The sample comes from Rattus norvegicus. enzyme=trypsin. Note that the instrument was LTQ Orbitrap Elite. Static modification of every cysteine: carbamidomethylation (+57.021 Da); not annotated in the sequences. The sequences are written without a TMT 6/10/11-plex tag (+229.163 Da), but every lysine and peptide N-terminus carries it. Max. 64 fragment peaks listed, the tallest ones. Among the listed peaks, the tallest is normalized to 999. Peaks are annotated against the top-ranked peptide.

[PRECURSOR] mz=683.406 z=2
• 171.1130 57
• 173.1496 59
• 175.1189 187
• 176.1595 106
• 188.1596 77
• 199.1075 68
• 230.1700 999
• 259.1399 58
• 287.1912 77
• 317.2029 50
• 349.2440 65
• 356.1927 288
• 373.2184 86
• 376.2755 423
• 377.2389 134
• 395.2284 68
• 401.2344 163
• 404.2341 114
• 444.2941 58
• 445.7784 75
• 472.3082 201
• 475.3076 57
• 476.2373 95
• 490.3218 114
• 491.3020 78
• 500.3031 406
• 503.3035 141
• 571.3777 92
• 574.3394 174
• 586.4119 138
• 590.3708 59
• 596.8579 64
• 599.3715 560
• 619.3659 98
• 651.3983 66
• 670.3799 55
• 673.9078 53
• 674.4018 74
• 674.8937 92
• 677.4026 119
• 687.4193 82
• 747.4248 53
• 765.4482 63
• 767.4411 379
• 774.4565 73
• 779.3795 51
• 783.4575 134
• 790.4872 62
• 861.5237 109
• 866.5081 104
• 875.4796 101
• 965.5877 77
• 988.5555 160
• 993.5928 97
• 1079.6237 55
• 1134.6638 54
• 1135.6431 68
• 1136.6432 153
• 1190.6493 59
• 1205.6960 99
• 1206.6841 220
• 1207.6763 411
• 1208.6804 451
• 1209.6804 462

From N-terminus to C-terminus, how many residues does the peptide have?
Its length is 11 residues.

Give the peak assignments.
175.1189: y1 +R, 373.2184: y3 +PT, 767.4411: y7, 866.5081: y8 +V, 1079.6237: y10 +NV, 287.1912: b1 +G, 401.2344: b2 +N, 500.3031: b3 +V, 599.3715: b4 +V, 783.4575: b6 +PS, 993.5928: b8 +PL, 259.1399: y2-NH3, 356.1927: y3-NH3, 765.4482: b6-H2O, 472.3082: a3, 571.3777: a4, 674.4018: parent-H2O++, 674.8937: parent-NH3++, 395.2284: int. PSPL, 230.1700: whole tag

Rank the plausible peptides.
GNVVPSPLPTR, 99%